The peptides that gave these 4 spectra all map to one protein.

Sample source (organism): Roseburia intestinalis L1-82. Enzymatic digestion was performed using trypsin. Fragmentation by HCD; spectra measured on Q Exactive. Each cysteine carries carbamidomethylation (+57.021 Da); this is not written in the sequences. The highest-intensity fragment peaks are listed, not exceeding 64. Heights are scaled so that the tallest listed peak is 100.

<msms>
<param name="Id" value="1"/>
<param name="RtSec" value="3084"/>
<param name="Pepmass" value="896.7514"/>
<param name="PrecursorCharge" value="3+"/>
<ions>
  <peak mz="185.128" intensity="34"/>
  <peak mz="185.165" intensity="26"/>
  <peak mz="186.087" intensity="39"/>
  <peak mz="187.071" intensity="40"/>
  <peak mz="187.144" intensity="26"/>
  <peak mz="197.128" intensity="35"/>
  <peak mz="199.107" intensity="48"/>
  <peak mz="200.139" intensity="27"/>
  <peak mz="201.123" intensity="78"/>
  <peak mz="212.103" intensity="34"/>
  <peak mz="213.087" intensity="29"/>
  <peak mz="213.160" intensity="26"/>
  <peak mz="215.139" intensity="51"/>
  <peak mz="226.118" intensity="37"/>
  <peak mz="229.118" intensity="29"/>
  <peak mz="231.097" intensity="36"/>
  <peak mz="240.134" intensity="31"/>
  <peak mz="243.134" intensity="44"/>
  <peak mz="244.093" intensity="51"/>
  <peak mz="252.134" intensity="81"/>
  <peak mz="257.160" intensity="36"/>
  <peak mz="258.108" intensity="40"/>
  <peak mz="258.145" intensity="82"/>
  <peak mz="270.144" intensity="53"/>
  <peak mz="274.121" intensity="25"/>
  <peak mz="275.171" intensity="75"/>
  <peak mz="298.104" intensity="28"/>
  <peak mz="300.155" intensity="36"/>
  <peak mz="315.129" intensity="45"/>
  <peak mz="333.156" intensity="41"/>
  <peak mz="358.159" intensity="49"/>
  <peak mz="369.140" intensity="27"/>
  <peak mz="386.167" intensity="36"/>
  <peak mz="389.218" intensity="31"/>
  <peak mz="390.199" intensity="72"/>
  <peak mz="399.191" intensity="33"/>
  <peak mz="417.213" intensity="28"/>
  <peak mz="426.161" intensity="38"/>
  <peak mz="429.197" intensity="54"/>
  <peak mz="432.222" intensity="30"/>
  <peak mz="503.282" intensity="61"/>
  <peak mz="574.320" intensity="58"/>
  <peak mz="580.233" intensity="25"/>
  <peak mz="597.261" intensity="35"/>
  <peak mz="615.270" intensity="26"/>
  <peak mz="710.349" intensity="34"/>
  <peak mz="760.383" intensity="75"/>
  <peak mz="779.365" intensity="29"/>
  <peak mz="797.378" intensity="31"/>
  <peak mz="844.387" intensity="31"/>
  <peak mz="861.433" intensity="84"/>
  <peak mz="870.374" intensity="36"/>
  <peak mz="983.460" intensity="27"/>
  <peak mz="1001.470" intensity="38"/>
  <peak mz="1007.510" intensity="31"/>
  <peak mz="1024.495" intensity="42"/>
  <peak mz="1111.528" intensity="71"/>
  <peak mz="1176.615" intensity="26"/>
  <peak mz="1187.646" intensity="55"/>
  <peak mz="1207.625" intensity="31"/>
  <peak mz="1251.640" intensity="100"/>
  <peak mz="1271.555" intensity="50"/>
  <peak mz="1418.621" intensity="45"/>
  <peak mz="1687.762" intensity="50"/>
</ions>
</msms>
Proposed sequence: QDAAGATLCIPTAFCSYTGEALDQK, 99%
Matched peaks: 185.128 [int. AL], 187.071 [int. DA], 187.144 [int. TL-CO], 197.128 [int. TL-H2O], 199.107 [int. PT], 201.123 [int. LD-CO], 215.139 [int. TL], 229.118 [int. LD], 244.093 [b2], 252.134 [int. PTA-H2O], 257.160 [y2-H2O], 258.108 [int. DAA], 258.145 [y2-NH3], 270.144 [int. PTA], 274.121 [int. LC], 275.171 [y2], 298.104 [b3-NH3], 300.155 [int. ALD], 315.129 [b3], 369.140 [b4-NH3], 386.167 [b4], 390.199 [y3], 417.213 [int. PTAF], 426.161 [b5-NH3], 429.197 [int. EALD], 503.282 [y4], 574.320 [y5], 597.261 [b7-H2O], 615.270 [b7], 710.349 [b8-H2O], 760.383 [y7], 844.387 [y15^2], 861.433 [y8], 870.374 [b9-H2O], 983.460 [b10-H2O], 1001.470 [b10], 1024.495 [y9], 1111.528 [y10], 1271.555 [y11], 1418.621 [y12], 1687.762 [y15]

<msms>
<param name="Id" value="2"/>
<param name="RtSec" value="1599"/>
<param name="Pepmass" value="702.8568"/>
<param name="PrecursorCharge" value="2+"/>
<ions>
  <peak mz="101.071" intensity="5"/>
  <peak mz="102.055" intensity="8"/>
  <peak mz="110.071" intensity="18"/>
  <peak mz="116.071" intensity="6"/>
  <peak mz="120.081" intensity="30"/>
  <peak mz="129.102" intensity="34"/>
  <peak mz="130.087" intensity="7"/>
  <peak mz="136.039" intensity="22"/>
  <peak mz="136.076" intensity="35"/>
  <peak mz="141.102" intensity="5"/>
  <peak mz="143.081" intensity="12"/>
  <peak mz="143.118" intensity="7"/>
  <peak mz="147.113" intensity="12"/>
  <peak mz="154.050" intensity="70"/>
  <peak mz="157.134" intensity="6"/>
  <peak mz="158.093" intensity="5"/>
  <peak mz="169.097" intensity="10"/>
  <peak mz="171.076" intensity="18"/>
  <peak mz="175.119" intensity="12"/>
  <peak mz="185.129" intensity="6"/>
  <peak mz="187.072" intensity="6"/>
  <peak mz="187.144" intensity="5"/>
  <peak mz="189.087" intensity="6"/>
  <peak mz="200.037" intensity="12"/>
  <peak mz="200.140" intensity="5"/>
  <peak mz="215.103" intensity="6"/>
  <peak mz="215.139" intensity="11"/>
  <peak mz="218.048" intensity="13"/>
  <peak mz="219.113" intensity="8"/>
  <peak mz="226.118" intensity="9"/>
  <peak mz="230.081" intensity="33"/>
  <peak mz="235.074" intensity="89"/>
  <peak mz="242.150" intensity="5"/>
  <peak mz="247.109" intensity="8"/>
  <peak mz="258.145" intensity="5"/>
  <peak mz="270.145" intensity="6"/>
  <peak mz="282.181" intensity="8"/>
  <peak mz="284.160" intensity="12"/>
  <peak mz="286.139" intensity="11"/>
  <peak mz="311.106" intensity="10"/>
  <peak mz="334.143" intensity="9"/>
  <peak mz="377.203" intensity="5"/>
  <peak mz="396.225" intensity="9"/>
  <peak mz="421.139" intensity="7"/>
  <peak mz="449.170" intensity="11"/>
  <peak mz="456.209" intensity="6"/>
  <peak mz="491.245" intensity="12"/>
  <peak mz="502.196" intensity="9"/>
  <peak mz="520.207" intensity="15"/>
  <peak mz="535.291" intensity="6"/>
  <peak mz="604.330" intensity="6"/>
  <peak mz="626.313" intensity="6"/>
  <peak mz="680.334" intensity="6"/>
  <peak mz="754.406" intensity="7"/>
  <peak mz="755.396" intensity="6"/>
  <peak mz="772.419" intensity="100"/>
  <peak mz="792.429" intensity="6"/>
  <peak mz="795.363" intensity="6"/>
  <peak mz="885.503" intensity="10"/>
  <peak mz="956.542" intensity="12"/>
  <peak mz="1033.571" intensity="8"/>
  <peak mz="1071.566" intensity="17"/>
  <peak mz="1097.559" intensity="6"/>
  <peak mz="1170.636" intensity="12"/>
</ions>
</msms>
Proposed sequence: SM(+15.99)VDAIPALNTEK, 99%
Matched peaks: 102.055 [imm(E)], 129.102 [y1-H2O], 130.087 [y1-NH3], 147.113 [y1], 171.076 [b2-CH4SO], 235.074 [b2], 258.145 [y2-H2O], 270.145 [b3-CH4SO], 282.181 [int. AIP], 286.139 [int. VDA], 334.143 [b3], 377.203 [y3], 396.225 [int. PALN], 449.170 [b4], 456.209 [b5-CH4SO], 491.245 [y4], 502.196 [b5-H2O], 520.207 [b5], 604.330 [y5], 626.313 [int. PALNTE], 754.406 [y7-H2O], 755.396 [y7-NH3], 772.419 [y7], 885.503 [y8], 956.542 [y9], 1071.566 [y10], 1170.636 [y11]

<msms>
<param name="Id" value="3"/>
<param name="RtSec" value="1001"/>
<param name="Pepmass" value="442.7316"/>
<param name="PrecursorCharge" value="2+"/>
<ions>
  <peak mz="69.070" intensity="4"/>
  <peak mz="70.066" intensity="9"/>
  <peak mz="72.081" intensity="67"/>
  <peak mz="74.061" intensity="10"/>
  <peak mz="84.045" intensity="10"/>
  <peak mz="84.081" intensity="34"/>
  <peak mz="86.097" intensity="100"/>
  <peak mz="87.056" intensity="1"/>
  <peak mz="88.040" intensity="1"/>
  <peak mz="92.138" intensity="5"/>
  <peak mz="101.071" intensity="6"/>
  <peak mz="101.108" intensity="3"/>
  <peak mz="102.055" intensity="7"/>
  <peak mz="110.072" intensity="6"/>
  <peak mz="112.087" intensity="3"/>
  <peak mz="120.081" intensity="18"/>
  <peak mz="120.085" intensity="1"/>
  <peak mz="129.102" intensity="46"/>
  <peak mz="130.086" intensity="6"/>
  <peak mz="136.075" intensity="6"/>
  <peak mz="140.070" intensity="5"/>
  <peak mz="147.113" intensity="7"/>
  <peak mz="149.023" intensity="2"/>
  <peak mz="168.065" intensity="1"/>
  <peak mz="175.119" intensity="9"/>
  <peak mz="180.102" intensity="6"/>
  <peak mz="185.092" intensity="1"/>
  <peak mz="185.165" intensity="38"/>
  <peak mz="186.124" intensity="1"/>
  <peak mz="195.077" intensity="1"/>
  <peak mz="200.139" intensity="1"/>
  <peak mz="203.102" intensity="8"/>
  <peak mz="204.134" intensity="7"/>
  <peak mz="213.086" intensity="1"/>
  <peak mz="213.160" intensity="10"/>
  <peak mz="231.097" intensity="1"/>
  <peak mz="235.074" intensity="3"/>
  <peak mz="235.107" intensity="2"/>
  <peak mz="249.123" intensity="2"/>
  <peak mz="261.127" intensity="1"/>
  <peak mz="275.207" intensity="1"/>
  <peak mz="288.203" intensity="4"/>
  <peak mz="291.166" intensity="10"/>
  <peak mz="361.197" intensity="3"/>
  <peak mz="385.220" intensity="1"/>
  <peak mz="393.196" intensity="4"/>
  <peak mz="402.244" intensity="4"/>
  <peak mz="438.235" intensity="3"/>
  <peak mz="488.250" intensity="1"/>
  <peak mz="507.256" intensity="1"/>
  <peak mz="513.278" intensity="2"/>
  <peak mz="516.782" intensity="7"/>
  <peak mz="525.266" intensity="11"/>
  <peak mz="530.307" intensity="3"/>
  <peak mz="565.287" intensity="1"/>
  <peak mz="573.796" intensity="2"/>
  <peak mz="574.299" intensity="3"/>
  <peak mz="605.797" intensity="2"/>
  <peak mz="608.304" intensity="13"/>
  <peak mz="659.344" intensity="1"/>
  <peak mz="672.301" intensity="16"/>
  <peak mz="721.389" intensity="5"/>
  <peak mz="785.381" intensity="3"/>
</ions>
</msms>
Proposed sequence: VLM(+15.99)SFSGK, 99%
Matched peaks: 72.081 [imm(V)], 84.081 [imm(K-NH3)], 86.097 [imm(L/I)], 101.108 [imm(K)], 120.081 [imm(F)], 129.102 [y1-H2O], 130.086 [y1-NH3], 147.113 [y1], 185.165 [a2], 186.124 [y2-H2O], 204.134 [y2], 213.160 [b2], 235.074 [int. M(+15.99)S], 235.107 [int. SF], 261.127 [int. LM(+15.99)], 291.166 [y3], 361.197 [y7-CH4SO^2], 393.196 [y7^2], 438.235 [y4], 507.256 [y5-H2O], 525.266 [y5], 608.304 [y6-CH4SO], 672.301 [y6], 721.389 [y7-CH4SO], 785.381 [y7]

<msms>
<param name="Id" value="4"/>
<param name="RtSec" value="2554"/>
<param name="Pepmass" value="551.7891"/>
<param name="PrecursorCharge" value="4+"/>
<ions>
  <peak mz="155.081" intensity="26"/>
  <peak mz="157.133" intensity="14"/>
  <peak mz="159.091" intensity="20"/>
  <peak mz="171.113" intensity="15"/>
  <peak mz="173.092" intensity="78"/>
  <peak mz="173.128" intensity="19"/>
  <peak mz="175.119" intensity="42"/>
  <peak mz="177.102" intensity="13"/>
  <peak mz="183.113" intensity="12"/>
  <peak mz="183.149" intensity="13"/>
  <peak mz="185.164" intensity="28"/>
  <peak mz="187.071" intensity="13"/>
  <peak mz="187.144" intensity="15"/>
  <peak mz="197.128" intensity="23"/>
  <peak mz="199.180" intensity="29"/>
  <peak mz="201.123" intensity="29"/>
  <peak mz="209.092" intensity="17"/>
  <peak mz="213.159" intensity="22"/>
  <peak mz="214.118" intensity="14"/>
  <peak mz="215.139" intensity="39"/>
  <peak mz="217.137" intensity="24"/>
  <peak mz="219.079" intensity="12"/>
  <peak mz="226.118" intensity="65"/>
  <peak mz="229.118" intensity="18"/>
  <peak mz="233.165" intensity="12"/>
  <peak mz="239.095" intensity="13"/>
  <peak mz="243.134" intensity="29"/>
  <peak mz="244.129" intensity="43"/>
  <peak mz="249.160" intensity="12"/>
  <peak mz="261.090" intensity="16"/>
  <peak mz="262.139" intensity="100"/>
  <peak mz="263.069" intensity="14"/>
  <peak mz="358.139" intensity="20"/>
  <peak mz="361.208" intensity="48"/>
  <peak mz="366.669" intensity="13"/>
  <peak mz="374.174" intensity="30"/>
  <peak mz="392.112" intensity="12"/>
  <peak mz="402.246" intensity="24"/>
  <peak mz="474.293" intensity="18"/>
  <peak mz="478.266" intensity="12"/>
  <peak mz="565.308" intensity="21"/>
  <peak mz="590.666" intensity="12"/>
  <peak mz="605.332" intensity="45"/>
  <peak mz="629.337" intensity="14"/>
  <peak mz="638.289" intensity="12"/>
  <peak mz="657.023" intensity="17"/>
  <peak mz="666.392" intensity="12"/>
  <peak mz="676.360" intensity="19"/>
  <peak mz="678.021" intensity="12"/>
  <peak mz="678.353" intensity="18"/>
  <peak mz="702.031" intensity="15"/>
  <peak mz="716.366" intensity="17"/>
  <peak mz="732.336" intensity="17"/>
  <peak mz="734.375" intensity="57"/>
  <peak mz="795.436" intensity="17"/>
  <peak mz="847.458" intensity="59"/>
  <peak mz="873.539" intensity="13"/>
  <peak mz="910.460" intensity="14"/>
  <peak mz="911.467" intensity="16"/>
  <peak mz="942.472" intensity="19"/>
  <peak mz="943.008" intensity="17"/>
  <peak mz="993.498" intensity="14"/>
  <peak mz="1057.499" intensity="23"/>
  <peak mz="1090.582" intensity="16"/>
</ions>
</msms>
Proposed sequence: TAM(+15.99)DELRAPIDKLEMLVDK, 99%
Matched peaks: 155.081 [b2-H2O], 173.092 [b2], 244.129 [y2-H2O], 262.139 [y2], 361.208 [y3], 374.174 [int. LEM], 392.112 [int. M(+15.99)DE], 474.293 [y4], 590.666 [y15^3], 605.332 [y5], 678.021 [y17^3], 678.353 [y17^3+i], 716.366 [y6-H2O], 734.375 [y6], 847.458 [y7], 943.008 [y16^2], 1090.582 [y9]

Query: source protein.
Glutamate--ammonia ligase, catalytic domain protein (glnA, C7G5D7).

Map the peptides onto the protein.
VLMSFSGK (97-104), QDAAGATLCIPTAFCSYTGEALDQK (143-167), SMVDAIPALNTEK (539-551), TAMDELRAPIDKLEMLVDK (673-691).

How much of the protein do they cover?
Of 706 residues, they cover 65 (9%).